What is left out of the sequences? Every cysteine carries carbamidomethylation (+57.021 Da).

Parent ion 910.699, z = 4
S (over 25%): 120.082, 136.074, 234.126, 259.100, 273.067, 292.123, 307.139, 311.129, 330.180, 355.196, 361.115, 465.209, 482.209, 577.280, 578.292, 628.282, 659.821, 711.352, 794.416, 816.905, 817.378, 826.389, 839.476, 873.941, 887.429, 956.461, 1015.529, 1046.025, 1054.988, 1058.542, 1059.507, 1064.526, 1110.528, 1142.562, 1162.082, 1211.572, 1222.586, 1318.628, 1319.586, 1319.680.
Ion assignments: 120.082 Imm-F, 136.074 Imm-Y, 292.123 b_3-H2O, 307.139 y_2, 465.209 y_4, 578.292 y_5, 659.821 y_11(2+), 816.905 b_15(2+), 1058.542 y_9, 1222.586 b_11, 1318.628 y_11, 1319.586 b_12
Rank 1: [Gln->pyro-Glu]-QTPLTCSGHTRPVVDLAFSGITPYGYFLISACK (0.60) / something unlisted (0.40)

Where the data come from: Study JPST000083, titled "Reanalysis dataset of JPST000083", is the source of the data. Source organism: Homo sapiens. Protein cleavage by trypsin. Instrument for these spectra: TripleTOF 5600.